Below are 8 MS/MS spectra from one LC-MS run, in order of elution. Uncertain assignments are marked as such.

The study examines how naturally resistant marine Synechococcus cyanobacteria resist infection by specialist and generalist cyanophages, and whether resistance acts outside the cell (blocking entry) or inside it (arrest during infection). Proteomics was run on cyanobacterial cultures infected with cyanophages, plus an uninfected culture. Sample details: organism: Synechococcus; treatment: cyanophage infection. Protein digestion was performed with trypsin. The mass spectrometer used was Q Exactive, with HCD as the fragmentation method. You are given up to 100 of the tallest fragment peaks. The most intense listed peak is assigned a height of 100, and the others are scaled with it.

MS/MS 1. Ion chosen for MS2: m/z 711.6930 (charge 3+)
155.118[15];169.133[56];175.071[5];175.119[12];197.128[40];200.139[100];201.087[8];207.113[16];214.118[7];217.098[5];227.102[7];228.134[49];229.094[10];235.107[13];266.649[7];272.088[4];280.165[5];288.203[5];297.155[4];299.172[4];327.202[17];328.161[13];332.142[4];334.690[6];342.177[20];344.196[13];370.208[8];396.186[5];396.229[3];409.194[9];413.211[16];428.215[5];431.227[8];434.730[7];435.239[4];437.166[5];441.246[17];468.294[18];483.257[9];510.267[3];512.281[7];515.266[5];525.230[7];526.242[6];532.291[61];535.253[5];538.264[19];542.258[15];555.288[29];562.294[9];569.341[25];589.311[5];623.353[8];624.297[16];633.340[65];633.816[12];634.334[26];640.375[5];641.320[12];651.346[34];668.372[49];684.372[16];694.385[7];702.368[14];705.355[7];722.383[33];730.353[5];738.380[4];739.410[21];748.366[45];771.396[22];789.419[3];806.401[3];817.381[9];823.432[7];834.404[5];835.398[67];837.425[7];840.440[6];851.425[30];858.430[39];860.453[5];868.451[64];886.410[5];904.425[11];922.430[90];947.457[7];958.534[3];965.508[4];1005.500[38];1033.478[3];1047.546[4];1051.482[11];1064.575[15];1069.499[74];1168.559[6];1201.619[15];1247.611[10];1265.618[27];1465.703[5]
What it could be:
  (+57.02)-GIVNNLAEPVFSSDTPM(+15.99)IR [35%]
Peak identities: internal PV-CO (169.133), internal SS (175.071), y1 (175.119), internal PV (197.128), a2 (200.139), internal AE (201.087), internal FS-CO (207.113), internal VN (214.118), internal FS-H2O (217.098), internal EP (227.102), b2 (228.134), internal NN (229.094), internal FS (235.107), y4++ (266.649), y2 (288.203), internal NLA (299.172), b3 (327.202), internal VNN (328.161), internal NNL (342.177), internal PVF (344.196), y7-H2O++ (409.194), internal NLAE (428.215), internal PVFS (431.227), y3 (435.239), internal FSSD (437.166), b4 (441.246), y4-CH4SO (468.294), y4-NH3 (515.266), y4 (532.291), y9++ (535.253), b5-NH3 (538.264), b5 (555.288), y5-CH4SO (569.341), y5 (633.340), a6 (640.375), b6-NH3 (651.346), b6 (668.372), y6-CH4SO (684.372), b7-NH3 (722.383), y6-H2O (730.353), b7 (739.410), y6 (748.366), y7-CH4SO (771.396), y7-H2O (817.381), y7 (835.398), b8-NH3 (851.425), y8-CH4SO (858.430), b8 (868.451), y8-H2O (904.425), y8 (922.430), b9 (965.508), y9-CH4SO (1005.500), b10-NH3 (1047.546), y9-H2O (1051.482), b10 (1064.575), y9 (1069.499), y10 (1168.559), y11-CH4SO (1201.619), y11-H2O (1247.611), y11 (1265.618), y13 (1465.703)

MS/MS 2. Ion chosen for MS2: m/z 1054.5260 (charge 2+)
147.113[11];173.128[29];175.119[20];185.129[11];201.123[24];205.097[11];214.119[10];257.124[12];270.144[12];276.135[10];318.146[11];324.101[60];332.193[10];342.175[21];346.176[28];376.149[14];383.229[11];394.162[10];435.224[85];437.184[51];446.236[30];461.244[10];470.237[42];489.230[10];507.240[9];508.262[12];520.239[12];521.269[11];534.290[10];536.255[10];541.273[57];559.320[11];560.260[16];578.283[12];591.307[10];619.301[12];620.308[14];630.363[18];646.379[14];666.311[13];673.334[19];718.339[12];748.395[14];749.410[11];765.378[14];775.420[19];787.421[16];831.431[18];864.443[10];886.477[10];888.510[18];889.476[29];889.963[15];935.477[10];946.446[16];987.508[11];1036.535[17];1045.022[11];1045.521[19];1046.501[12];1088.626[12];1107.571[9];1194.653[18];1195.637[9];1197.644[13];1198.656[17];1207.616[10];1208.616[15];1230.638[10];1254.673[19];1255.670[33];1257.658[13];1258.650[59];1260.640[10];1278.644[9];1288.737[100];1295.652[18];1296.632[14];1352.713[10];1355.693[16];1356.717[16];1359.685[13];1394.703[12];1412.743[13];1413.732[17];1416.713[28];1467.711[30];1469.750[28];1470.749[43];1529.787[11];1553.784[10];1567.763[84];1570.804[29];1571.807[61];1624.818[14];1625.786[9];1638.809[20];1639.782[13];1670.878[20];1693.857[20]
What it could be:
  (+57.02)-VGQQAPDFTATAVVDQEFK [40%]
Peak identities: y1 (147.113), b2 (214.119), b3 (342.175), b4 (470.237), b5 (541.273), b6-H2O (620.308), y5 (666.311), y6 (765.378), y7 (864.443), y8 (935.477), y9 (1036.535), precursor-H2O++ (1045.521), y10 (1107.571), y11 (1208.616), y12 (1355.693), y14 (1567.763), y15 (1638.809)

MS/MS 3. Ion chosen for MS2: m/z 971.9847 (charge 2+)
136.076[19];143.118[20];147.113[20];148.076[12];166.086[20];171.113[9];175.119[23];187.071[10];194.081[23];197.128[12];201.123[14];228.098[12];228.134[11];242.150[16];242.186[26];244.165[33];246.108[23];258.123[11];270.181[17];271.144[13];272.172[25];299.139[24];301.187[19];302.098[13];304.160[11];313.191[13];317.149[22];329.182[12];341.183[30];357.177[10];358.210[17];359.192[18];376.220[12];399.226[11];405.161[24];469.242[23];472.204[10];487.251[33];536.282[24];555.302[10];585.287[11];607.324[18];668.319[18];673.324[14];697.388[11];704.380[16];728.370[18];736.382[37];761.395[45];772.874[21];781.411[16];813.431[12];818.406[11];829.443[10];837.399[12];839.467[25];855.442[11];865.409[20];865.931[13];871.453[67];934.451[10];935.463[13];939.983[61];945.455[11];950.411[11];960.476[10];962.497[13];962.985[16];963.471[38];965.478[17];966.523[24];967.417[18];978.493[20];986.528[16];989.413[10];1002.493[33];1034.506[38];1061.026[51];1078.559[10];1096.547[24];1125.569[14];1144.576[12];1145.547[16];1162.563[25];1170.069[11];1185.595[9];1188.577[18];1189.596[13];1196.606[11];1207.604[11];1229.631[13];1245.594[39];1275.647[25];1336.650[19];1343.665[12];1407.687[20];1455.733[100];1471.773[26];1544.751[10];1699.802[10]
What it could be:
  (+57.02)-VLEHAEEIFAM(+15.99)IENPK [55%]
Peak identities: y1 (147.113), a2 (242.186), y2 (244.165), b2 (270.181), y3-NH3 (341.183), internal IEN (357.177), y3 (358.210), b3 (399.226), y4-H2O (469.242), y4 (487.251), b4 (536.282), b5 (607.324), y13++ (772.874), y7 (818.406), y14++ (837.399), b7 (865.409), precursor-CH4SO++ (939.983), b8-H2O (960.476), precursor-H2O++ (962.985), precursor-NH3++ (963.471), y8 (965.478), b8 (978.493), y9 (1078.559), b9 (1125.569), y10-H2O (1189.596), b10 (1196.606), y10 (1207.604), y11 (1336.650), y12 (1407.687), y13 (1544.751), b14 (1699.802)

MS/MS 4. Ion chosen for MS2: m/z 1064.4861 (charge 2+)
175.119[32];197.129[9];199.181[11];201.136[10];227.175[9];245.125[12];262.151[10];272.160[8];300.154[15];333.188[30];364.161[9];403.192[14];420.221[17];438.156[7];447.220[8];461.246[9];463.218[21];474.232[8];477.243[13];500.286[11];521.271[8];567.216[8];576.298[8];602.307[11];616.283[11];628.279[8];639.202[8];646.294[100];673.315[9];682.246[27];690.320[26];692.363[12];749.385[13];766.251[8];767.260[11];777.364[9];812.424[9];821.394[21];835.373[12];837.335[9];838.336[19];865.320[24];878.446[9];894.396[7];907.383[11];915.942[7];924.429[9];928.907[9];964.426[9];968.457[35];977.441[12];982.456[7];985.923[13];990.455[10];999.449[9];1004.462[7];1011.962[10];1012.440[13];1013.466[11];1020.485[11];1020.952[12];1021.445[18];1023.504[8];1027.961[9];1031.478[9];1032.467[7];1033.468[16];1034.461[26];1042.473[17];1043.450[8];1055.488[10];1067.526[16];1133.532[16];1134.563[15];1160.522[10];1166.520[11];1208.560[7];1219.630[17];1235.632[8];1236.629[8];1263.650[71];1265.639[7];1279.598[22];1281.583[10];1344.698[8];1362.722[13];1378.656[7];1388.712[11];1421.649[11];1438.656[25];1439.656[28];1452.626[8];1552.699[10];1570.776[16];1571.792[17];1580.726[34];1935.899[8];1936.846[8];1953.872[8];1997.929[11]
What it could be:
  LIDQDQVPVVFGGWTSASR with an iron(III) ion in place of three protons (+52.911 Da) (unlocalised) [90%]
Peak identities: y1 (175.119), a2 (199.181), b2 (227.175), y2-NH3 (245.125), y2 (262.151), y3 (333.188), y4-NH3 (403.192), y4 (420.221), internal PVVFG (500.286), y5 (521.271), y6-NH3 (690.320), b6 (766.251), y8 (821.394), a7 (837.335), b7 (865.320), y9 (968.457), y18-NH3++ (999.449), b9-H2O (1043.450), precursor-H2O++ (1055.488), y10 (1067.526), b10 (1160.522), y12 (1263.650), y13-H2O (1344.698), y13 (1362.722), b13 (1421.649), b18-NH3 (1936.846), b18 (1953.872)

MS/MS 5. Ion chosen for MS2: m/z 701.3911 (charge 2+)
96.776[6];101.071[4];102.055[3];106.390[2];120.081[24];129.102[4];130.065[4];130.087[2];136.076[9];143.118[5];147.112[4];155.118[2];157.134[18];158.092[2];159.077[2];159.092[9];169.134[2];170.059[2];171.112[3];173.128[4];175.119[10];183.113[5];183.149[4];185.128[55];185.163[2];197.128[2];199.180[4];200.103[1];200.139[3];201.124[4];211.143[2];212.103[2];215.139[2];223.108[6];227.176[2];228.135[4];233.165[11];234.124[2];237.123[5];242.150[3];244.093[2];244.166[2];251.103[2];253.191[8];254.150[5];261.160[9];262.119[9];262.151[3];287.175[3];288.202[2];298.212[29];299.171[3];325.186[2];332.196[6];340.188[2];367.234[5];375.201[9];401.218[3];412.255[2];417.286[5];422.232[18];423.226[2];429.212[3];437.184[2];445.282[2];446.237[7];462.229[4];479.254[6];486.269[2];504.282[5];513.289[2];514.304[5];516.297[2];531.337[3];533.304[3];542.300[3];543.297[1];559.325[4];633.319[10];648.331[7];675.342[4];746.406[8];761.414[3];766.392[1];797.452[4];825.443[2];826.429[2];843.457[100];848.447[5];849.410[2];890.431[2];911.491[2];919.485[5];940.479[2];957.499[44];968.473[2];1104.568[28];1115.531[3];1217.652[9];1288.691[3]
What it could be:
  IALFNPIET(+27.99)ISR [80%]
  IALFNPIETIS(+27.99)R [10%]
The doubt is over which residue is modified.
Peak identities for the first candidate: immonium E (102.055), immonium F (120.081), a2 (157.134), y1-NH3 (158.092), internal IS-CO (173.128), y1 (175.119), internal IS-H2O (183.113), internal PI-CO (183.149), b2 (185.128), internal IS (201.124), internal PI (211.143), internal NP (212.103), internal LF-CO (233.165), internal FN-CO (234.124), internal LF (261.160), internal FN (262.119), y2 (262.151), b3 (298.212), internal NPI (325.186), internal ALF (332.196), internal PIE (340.188), internal LFN (375.201), a4 (417.286), y7++ (422.232), b4 (445.282), internal ALFN (446.237), y8++ (479.254), y4-H2O (486.269), y4 (504.282), b5-NH3 (542.300), b5 (559.325), y5 (633.319), y6 (746.406), y7-H2O (825.443), y7-NH3 (826.429), y7 (843.457), y8-NH3 (940.479), y8 (957.499), y9 (1104.568), y10 (1217.652), y11 (1288.691)

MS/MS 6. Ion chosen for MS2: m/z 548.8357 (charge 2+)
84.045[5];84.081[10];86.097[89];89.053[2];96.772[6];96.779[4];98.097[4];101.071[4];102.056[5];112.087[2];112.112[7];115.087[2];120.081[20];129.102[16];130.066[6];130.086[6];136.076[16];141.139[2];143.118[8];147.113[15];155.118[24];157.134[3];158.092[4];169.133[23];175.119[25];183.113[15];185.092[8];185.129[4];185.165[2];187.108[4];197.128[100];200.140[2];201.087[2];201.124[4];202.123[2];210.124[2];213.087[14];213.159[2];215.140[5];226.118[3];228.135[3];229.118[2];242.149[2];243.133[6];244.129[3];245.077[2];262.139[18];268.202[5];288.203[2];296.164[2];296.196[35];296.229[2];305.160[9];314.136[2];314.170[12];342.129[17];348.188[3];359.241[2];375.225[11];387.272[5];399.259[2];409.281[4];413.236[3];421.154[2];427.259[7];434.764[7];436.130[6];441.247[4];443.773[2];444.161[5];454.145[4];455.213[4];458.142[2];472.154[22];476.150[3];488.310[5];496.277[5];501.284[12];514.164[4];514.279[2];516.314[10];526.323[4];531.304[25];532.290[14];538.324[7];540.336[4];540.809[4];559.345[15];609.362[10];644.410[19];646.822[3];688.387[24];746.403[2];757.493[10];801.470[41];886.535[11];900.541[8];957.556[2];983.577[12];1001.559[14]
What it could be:
  (+26.02)-IGVLEALIDK [85%]
Modified residues: an acetaldehyde adduct on the N-terminus; Residues the ladder does not order: none
Peak identities: immonium E-H2O (84.045), immonium K-NH3 (84.081), immonium L/I (86.097), immonium E (102.056), a1 (112.112), y1-H2O (129.102), y1-NH3 (130.086), y1 (147.113), internal AL-CO (157.134), a2 (169.133), internal AL (185.129), internal VL-CO (185.165), b2 (197.128), internal EA (201.087), internal ID-CO (201.124), internal VL (213.159), internal LE-CO (215.140), internal ID (229.118), internal LE (243.133), y2-H2O (244.129), y2 (262.139), a3 (268.202), b3 (296.196), internal LEA (314.170), y3 (375.225), b4 (409.281), internal VLEA (413.236), y4 (488.310), b5 (538.324), y5 (559.345), b6 (609.362), y6 (688.387), y7 (801.470), y8 (900.541), y9 (957.556)

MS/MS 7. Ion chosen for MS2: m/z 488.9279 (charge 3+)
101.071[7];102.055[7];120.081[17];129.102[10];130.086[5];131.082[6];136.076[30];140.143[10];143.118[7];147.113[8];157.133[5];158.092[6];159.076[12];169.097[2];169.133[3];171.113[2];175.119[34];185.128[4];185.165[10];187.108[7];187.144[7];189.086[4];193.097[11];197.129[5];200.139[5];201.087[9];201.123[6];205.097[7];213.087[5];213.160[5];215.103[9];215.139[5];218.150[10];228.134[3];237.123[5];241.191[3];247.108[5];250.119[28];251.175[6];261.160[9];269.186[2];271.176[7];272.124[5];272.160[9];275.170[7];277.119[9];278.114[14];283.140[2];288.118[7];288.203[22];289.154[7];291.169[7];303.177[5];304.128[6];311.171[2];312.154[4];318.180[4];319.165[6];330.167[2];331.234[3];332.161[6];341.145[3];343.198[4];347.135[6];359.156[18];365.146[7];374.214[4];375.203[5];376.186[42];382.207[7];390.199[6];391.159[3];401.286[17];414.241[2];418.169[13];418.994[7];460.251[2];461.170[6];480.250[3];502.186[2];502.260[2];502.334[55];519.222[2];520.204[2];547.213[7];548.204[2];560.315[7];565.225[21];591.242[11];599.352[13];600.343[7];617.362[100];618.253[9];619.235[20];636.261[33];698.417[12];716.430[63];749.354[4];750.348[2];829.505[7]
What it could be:
  (+57.02)-GYSAEAIVDTILR [65%]
Peak identities: immonium E (102.055), internal SA-CO (131.082), immonium Y (136.076), internal AI-CO (157.133), y1-NH3 (158.092), internal SA (159.076), y1 (175.119), internal AI (185.128), internal IV-CO (185.165), internal VD-CO (187.108), internal TI-CO (187.144), internal TI-H2O (197.129), internal AE (201.087), internal IV (213.160), internal VD (215.103), internal TI (215.139), a2 (250.119), y2-NH3 (271.176), internal AEA (272.124), b2 (278.114), internal SAE (288.118), y2 (288.203), internal DTI-H2O (312.154), internal DTI (330.167), b3-H2O (347.135), internal SAEA (359.156), b3 (365.146), y3 (401.286), b4-H2O (418.169), y4 (502.334), b5-H2O (547.213), b5 (565.225), y5-H2O (599.352), y5 (617.362), b6-H2O (618.253), b6 (636.261), y6-H2O (698.417), y6 (716.430)

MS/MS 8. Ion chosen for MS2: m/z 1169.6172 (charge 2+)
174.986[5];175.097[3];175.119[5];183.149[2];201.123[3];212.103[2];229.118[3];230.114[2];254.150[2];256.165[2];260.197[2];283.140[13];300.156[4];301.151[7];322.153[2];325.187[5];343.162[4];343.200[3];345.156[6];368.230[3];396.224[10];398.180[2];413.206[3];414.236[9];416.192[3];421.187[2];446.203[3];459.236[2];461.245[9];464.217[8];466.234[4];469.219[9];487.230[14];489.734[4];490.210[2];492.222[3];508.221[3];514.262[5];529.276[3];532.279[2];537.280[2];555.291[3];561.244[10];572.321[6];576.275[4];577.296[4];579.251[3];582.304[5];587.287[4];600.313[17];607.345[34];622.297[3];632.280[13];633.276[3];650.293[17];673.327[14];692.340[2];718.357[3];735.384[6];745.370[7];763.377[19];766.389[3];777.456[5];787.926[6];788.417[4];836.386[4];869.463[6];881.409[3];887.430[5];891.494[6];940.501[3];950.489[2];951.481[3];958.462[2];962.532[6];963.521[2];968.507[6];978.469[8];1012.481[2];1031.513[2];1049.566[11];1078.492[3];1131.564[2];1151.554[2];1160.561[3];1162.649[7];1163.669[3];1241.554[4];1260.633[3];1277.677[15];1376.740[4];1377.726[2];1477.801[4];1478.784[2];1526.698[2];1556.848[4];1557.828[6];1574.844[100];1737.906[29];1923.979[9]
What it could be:
  AAISAWYPTVDLSANGLPSYLK via the M+1 peak [99%]
Modified residues: none; Residues the ladder does not order: A1-I3, G16-L17, P18-Y20, L21-K22
Peak identities: internal IS (201.123), internal DL (229.118), b3 (256.165), y2 (260.197), b4-H2O (325.187), b4 (343.200), internal SAW (345.156), b5-H2O (396.224), internal PTVD (413.206), b5 (414.236), internal AWY (421.187), internal SAWY (508.221), a6 (572.321), b6-H2O (582.304), b6 (600.313), y5 (607.345), a7 (735.384), b7-H2O (745.370), b7 (763.377), y7 (777.456), y15++ (787.926), y16++ (869.463), y8 (891.494), y9 (962.532), y10 (1049.566), y11 (1162.649), y12 (1277.677), y13 (1376.740), y14 (1477.801), y15-H2O (1556.848), y15-NH3 (1557.828), y15 (1574.844), y16 (1737.906), y17 (1923.979)